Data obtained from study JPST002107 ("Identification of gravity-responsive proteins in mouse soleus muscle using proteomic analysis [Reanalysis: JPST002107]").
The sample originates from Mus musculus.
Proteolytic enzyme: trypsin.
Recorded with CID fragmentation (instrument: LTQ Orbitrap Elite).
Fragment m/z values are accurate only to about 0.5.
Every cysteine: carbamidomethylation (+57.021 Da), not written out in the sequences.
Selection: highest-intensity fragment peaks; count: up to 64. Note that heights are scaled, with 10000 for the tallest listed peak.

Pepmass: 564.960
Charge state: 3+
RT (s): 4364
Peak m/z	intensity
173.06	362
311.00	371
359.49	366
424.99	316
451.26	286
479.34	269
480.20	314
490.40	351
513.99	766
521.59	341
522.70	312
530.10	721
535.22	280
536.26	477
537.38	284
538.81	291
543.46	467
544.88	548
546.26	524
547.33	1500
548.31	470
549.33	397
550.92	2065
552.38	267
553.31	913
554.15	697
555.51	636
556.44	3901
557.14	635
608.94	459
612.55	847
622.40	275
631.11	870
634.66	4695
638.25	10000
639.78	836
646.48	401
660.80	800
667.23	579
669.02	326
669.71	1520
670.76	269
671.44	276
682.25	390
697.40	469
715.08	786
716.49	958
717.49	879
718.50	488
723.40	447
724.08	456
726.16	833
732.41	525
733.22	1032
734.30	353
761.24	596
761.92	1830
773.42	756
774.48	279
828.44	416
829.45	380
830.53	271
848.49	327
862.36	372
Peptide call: K[+43.0058]AITDAAMMAEELKK
Match probability: 0.35
Not ruled out: [+43.0058]-KAITDAAMMAEELKK [0.05]; something unlisted [0.60]
The fragments leave the site open.
Explained peaks (top candidate):
y8^2 490.40
y5 646.48
y12^2 669.71
y13^2 726.16
y7 848.49